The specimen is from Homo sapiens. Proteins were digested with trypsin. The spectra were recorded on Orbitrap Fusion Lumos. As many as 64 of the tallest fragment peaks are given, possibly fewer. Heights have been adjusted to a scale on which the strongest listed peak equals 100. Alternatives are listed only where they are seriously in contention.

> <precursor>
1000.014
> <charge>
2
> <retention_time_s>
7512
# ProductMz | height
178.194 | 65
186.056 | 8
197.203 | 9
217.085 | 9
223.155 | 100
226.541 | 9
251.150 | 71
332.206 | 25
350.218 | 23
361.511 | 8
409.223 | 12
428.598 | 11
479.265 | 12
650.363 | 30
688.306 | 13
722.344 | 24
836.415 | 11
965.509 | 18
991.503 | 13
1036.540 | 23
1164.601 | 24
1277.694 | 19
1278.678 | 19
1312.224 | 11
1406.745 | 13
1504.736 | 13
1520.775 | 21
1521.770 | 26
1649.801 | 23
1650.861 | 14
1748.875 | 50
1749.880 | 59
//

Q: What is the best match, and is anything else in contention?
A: HIVENEIQASIDQIFSR
Certainty: 99%
Competing matches: none

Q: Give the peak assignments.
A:
ion	m/z
y3 +FSR	409.22
y5 +QI	650.36
y8 +SID	965.51
y9 +A	1036.54
y10 +Q	1164.60
y11 +I	1277.69
y12 +E	1406.75
y13 +N	1520.78
y14 +E	1649.80
y15 +V	1748.88
b2 +HI	251.15
b3 +V	350.22
b4 +E	479.27
b6 +NE	722.34
b3-H2O	332.21
a2	223.16
precursor-NH3++	991.50
y13 isotope	1521.77
y15 isotope	1749.88

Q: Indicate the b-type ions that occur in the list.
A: b2, b3, b4 and b6.

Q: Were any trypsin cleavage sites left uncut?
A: None.

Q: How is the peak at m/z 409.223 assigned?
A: The identity of the m/z 409.223 peak is y3: the last 3 residues (FSR), charge 1+.

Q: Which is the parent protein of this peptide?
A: Golgi SNAP receptor complex member 2 (GOSR2, O14653), residues 31 to 47.